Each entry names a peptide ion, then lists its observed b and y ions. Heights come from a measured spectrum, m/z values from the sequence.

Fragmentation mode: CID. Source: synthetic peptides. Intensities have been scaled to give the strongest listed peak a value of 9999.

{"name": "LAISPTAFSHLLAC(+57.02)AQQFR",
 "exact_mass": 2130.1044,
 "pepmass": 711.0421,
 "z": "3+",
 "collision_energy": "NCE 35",
 "mz": [1681.873, 1553.814, 1548.774, 1482.777, 1477.737, 1330.668, 1322.747, 1251.710, 1243.636, 1138.625, 1106.578, 1025.542, 1009.517, 993.493, 979.004, 973.999, 905.469, 888.483, 880.409, 841.440, 825.414, 809.372, 801.451, 777.411, 774.891, 741.892, 665.838, 661.877, 654.382, 649.342, 626.358, 622.322, 583.345, 578.305, 553.792, 513.274, 497.250, 482.297, 450.246, 440.708, 405.190, 385.245, 325.174, 322.187, 298.213, 289.656, 225.627],
 "intensity": [3, 13, 4, 13, 9, 26, 147, 184, 42, 273, 115, 246, 2384, 406, 590, 9999, 302, 102, 1581, 614, 665, 1169, 357, 324, 268, 284, 366, 411, 281, 1316, 180, 166, 6323, 948, 113, 111, 63, 80, 518, 163, 254, 1156, 42, 460, 642, 41, 50],
 "annotation": ["b16", "b15", "y13", "b14", "y12", "y11", "b13", "b12", "y10", "b11", "y9", "b10", "y18++", "y8", "b18++", "y17++", "b17++", "b9", "y7", "b16++", "y14++", "y6", "b8", "b15++", "y13++", "b14++", "y11++", "b13++", "b7", "y5", "b12++", "y10++", "b6", "y4", "y9++", "b10++", "y8++", "b5", "y3", "y7++", "y6++", "b4", "y5++", "y2", "b3", "y4++", "y3++"]}

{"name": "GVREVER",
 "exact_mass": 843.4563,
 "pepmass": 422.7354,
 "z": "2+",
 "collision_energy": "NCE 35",
 "mz": [787.442, 688.374, 670.352, 541.309, 532.273, 442.241, 403.230, 394.225, 344.690, 313.198, 304.162, 271.158, 175.119, 157.097],
 "intensity": [46, 1122, 9999, 2095, 2356, 1070, 2325, 2268, 7992, 1560, 429, 126, 7875, 499],
 "annotation": ["y6", "y5", "b6", "b5", "y4", "b4", "y3", "y6++", "y5++", "b3", "y2", "b5++", "y1", "b2"]}

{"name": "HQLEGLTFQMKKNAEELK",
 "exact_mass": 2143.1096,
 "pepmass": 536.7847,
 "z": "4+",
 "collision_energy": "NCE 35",
 "mz": [1313.667, 1218.651, 1185.572, 1090.593, 1054.532, 959.552, 926.473, 883.461, 878.446, 831.457, 818.940, 790.429, 779.405, 778.406, 733.887, 721.385, 703.362, 683.363, 678.357, 669.691, 666.675, 627.005, 609.829, 593.290, 589.319, 589.310, 585.966, 565.273, 546.296, 545.800, 527.289, 519.273, 518.282, 508.251, 481.259, 480.280, 463.740, 438.561, 416.232, 406.889, 390.206, 389.239, 379.209, 352.185, 339.682, 320.522, 295.163, 283.140, 266.125, 260.197, 254.629, 195.123],
 "intensity": [3, 23, 86, 75, 250, 316, 324, 461, 51, 879, 2464, 377, 1575, 154, 9999, 853, 997, 8734, 3403, 1434, 1221, 1470, 1999, 505, 790, 790, 330, 3537, 1824, 777, 62, 949, 2132, 1063, 435, 778, 429, 80, 534, 464, 2046, 239, 663, 182, 162, 15, 17, 216, 680, 2549, 178, 16],
 "annotation": ["b11", "y10", "b10", "y9", "b9", "y8", "b8", "y15++", "b15++", "y7", "y14++", "y13++", "b7", "b13++", "y12++", "b12++", "y6", "y11++", "b6", "y17+++", "b17+++", "y16+++", "y10++", "b10++", "y5", "y15+++", "b15+++", "b5", "y14+++", "y9++", "y13+++", "b13+++", "y4", "b4", "b12+++", "y8++", "b8++", "b11+++", "y7++", "y10+++", "b7++", "y3", "b3", "y6++", "b6++", "y8+++", "y5++", "b5++", "b2", "y2", "b4++", "y3++"]}

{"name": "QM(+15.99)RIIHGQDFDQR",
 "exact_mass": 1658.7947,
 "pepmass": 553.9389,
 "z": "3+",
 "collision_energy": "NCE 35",
 "mz": [1228.607, 1115.523, 1095.536, 1002.439, 980.509, 865.380, 852.451, 808.358, 795.429, 766.375, 743.349, 692.858, 680.300, 679.320, 658.370, 621.806, 614.807, 565.273, 558.265, 548.272, 545.286, 501.723, 490.758, 433.194, 432.202, 426.729, 418.204, 398.218, 329.689, 303.178, 283.140, 276.101, 273.147, 175.119],
 "intensity": [10, 10, 8, 64, 51, 1006, 61, 206, 398, 110, 184, 188, 1706, 9999, 552, 148, 175, 497, 30, 2756, 2829, 710, 335, 124, 149, 269, 311, 531, 94, 7909, 72, 142, 23, 152],
 "annotation": ["y10", "y9", "b9", "y8", "b8", "y7", "b7", "y6", "b6", "y12++", "b12++", "y11++", "y5", "b11++", "b5", "b10++", "y10++", "y4", "y9++", "b9++", "b4", "y8++", "b8++", "y7++", "b3", "b7++", "y3", "b6++", "b5++", "y2", "y4++", "b2", "b4++", "y1"]}

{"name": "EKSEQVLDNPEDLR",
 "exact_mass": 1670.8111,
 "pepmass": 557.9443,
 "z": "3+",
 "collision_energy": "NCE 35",
 "mz": [1269.596, 1070.548, 1043.500, 971.479, 929.457, 858.395, 814.430, 771.892, 749.357, 743.368, 707.844, 701.346, 692.815, 664.328, 635.302, 629.325, 602.278, 599.807, 570.780, 535.777, 532.273, 522.254, 486.243, 474.219, 465.232, 429.701, 407.719, 403.230, 372.188, 351.177, 345.177, 315.166, 301.643, 288.203, 258.145, 202.119, 175.119, 173.092],
 "intensity": [19, 63, 1412, 914, 1326, 4826, 1321, 923, 315, 2754, 663, 2588, 2700, 96, 390, 9262, 871, 578, 212, 1764, 1847, 4194, 4494, 407, 1627, 1255, 1004, 1328, 2846, 536, 311, 9999, 83, 3379, 130, 60, 240, 17],
 "annotation": ["b11", "y9", "b9", "y8", "b8", "y7", "b7", "y13++", "b13++", "y6", "y12++", "b6", "b12++", "y11++", "b11++", "y5", "b5", "y10++", "b10++", "y9++", "y4", "b9++", "y8++", "b4", "b8++", "y7++", "b7++", "y3", "y6++", "b6++", "b3", "y5++", "b5++", "y2", "b2", "y3++", "y1", "b3++"]}

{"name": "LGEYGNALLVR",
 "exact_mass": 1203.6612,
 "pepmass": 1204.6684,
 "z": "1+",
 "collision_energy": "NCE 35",
 "mz": [1091.584, 1034.563, 1030.557, 931.488, 905.520, 818.404, 742.457, 705.320, 685.436, 634.283, 571.393, 520.240, 500.355, 463.219, 387.271],
 "intensity": [343, 597, 574, 353, 9999, 407, 649, 467, 312, 155, 975, 105, 354, 192, 121],
 "annotation": ["y10", "y9", "b10", "b9", "y8", "b8", "y7", "b7", "y6", "b6", "y5", "b5", "y4", "b4", "y3"]}

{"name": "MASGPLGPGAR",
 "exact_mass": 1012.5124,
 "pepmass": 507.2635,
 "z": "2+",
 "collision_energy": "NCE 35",
 "mz": [882.479, 839.408, 811.442, 768.371, 724.410, 711.349, 667.389, 614.297, 570.336, 557.275, 457.252, 441.743, 406.225, 400.230, 362.709, 347.138, 334.198, 303.178, 290.117, 285.672, 246.156, 229.130, 203.085, 175.119],
 "intensity": [1184, 494, 8915, 111, 3100, 67, 5527, 1330, 469, 1626, 5268, 1512, 9999, 3564, 611, 1210, 1405, 82, 1091, 131, 194, 83, 2234, 1509],
 "annotation": ["y10", "b10", "y9", "b9", "y8", "b8", "y7", "b7", "y6", "b6", "y5", "y10++", "y9++", "y4", "y8++", "b4", "y7++", "y3", "b3", "y6++", "y2", "y5++", "b2", "y1"]}

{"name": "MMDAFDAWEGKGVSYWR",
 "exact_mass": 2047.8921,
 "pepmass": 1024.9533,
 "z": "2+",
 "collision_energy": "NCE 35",
 "mz": [1874.788, 1786.818, 1688.708, 1671.791, 1600.754, 1525.645, 1453.686, 1438.613, 1339.545, 1338.659, 1282.523, 1267.622, 1154.428, 1097.407, 1081.542, 968.364, 959.433, 952.500, 937.897, 895.478, 893.913, 836.399, 800.881, 782.285, 767.383, 763.326, 727.347, 719.810, 711.248, 710.362, 670.276, 669.833, 634.315, 611.294, 596.221, 541.275, 524.262, 476.754, 449.152, 378.115, 361.198],
 "intensity": [250, 146, 243, 160, 1208, 254, 3300, 1943, 6088, 6874, 807, 5712, 445, 1617, 6083, 1476, 417, 9999, 185, 1846, 2037, 7919, 1625, 868, 9008, 176, 860, 162, 2068, 1280, 1442, 1442, 515, 3789, 571, 202, 987, 36, 771, 749, 546],
 "annotation": ["b16", "y15", "b15", "y14", "y13", "b14", "y12", "b13", "b12", "y11", "b11", "y10", "b10", "b9", "y9", "b8", "y16++", "y8", "b16++", "y7", "y15++", "y14++", "y13++", "b7", "y6", "b14++", "y12++", "b13++", "b6", "y5", "b12++", "y11++", "y10++", "y4", "b5", "y9++", "y3", "y8++", "b4", "b3", "y2"]}

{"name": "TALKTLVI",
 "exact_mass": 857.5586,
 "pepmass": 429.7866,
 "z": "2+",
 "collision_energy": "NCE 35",
 "mz": [757.518, 727.471, 686.481, 628.403, 573.397, 515.319, 445.302, 414.271, 379.263, 364.239, 344.254, 343.744, 314.705, 287.202, 286.176, 258.163, 231.170, 173.092, 132.102],
 "intensity": [141, 9999, 5912, 1489, 1124, 102, 133, 153, 49, 2467, 276, 276, 142, 53, 403, 15, 662, 1975, 1636],
 "annotation": ["y7", "b7", "y6", "b6", "y5", "b5", "y4", "b4", "y7++", "b7++", "y3", "y6++", "b6++", "y5++", "b3", "b5++", "y2", "b2", "y1"]}

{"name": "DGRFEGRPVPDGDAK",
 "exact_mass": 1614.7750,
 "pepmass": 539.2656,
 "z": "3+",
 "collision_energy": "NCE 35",
 "mz": [1014.512, 954.500, 818.390, 798.399, 735.342, 699.823, 662.289, 644.320, 642.310, 613.799, 605.268, 602.278, 556.286, 507.759, 506.265, 505.225, 477.754, 476.225, 409.699, 399.703, 390.198, 351.177, 333.177, 329.157, 303.138, 301.643, 218.150, 195.603, 173.056],
 "intensity": [2, 2, 18, 222, 737, 9999, 22, 106, 1217, 1816, 680, 137, 166, 188, 1048, 7, 27, 26, 423, 16, 484, 1, 6, 35, 6, 11, 1190, 2, 9],
 "annotation": ["b9", "y9", "b7", "y8", "b14++", "b13++", "b6", "y12++", "b12++", "b11++", "b5", "y6", "b10++", "b9++", "y10++", "y5", "y9++", "b4", "b7++", "y8++", "y4", "y7++", "y3", "b3", "b5++", "y6++", "y2", "y4++", "b2"]}